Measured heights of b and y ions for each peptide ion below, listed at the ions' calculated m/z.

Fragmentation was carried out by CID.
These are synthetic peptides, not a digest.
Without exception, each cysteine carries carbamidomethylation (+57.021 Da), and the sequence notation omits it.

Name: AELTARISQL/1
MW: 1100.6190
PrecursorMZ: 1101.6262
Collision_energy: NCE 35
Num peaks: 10
415.2187 4 b4
486.2558 4 b5
616.3777 3 y5
642.3569 20 b6
687.4148 6 y6
755.4410 3 b7
788.4625 13 y7
842.4730 14 b8
901.5466 100 y8
970.5316 44 b9

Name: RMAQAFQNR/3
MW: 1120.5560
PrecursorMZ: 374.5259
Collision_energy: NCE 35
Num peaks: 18
175.1190 2 y1
209.1139 3 y3++
244.1259 21 b4++
279.6445 29 b5++
282.6481 33 y4++
288.1489 3 b2
289.1619 16 y2
318.1666 11 y5++
353.1787 61 b6++
359.1860 9 b3
417.2205 100 y3
417.7145 16 y7++
474.2294 3 b8++
487.2446 26 b4
558.2817 55 b5
564.2889 28 y4
635.3260 17 y5
705.3501 3 b6

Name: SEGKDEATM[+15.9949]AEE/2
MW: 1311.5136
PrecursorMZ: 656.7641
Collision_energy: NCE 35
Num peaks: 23
277.1030 5 y2
348.1401 33 y3
402.1983 15 b4
483.1977 5 b9++
495.1755 29 y4
517.2253 9 b5
518.7162 32 b10++
520.2161 16 y9++
548.7268 30 y10++
583.2375 100 b11++
596.2232 49 y5
613.2481 8 y11++
646.2679 51 b6
667.2603 10 y6
717.3050 71 b7
796.3029 7 y7
818.3527 54 b8
911.3299 17 y8
965.3881 77 b9
1036.4252 55 b10
1039.4248 7 y9
1096.4463 48 y10
1165.4678 33 b11

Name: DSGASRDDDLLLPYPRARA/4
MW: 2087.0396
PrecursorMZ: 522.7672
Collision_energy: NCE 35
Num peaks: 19
203.0663 3 b2
315.1873 1 y8+++
331.1248 2 b4
390.5766 2 y10+++
415.7352 34 y7++
460.1730 2 b9++
472.2773 29 y8++
473.2943 4 y4
505.6036 4 y13+++
528.8193 8 y9++
557.6373 3 y14+++
573.2571 7 b11++
574.2579 1 b6
585.3613 6 y10++
586.6479 28 y15+++
610.3270 13 y16+++
629.7991 100 b12++
642.8748 2 y11++
919.3388 1 b9

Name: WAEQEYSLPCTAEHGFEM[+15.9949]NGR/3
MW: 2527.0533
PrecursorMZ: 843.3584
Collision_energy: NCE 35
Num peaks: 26
258.1237 3 b2
387.1663 5 b3
482.2087 2 y8++
493.2188 1 y4
515.2249 4 b4
582.2485 2 y10++
622.2614 1 y5
644.2675 6 b5
712.7877 2 y12++
761.3141 100 y13++
769.3298 1 y6
807.3308 6 b6
817.8561 24 y14++
826.3512 10 y7
861.3721 47 y15++
894.3629 2 b7
942.9038 66 y16++
963.4102 3 y8
1007.4469 46 b8
1071.4543 24 y18++
1092.4528 1 y9
1104.4996 2 b9
1135.9757 43 y19++
1163.4899 2 y10
1171.4943 13 y20++
1521.6210 2 y13

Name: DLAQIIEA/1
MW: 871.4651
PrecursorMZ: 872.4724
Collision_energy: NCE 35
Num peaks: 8
300.1554 5 b3
428.2140 8 b4
445.2657 1 y4
541.2980 47 b5
573.3243 3 y5
644.3614 4 y6
654.3821 100 b6
783.4247 86 b7

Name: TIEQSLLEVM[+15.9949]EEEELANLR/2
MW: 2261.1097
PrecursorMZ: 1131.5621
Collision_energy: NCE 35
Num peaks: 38
402.2459 30 y3
472.2402 7 b4
473.2831 41 y4
551.7724 5 y9++
559.2722 8 b5
586.3671 38 y5
625.2901 4 y10++
672.3563 11 b6
674.8243 5 y11++
715.4097 26 y6
739.3456 5 y12++
785.4404 11 b7
795.8876 5 y13++
844.4523 34 y7
852.4296 5 y14++
895.9457 4 y15++
914.4829 22 b8
959.9750 21 y16++
973.4949 22 y8
1013.5513 28 b9
1024.4962 25 y17++
1081.0383 8 y18++
1102.5375 51 y9
1160.5868 5 b10
1249.5729 100 y10
1289.6294 12 b11
1348.6414 79 y11
1418.6720 12 b12
1477.6840 86 y12
1547.7145 13 b13
1590.7679 53 y13
1676.7571 12 b14
1703.8521 7 y14
1789.8412 33 b15
1790.8840 33 y15
1860.8783 25 b16
1918.9426 3 y16
1974.9213 8 b17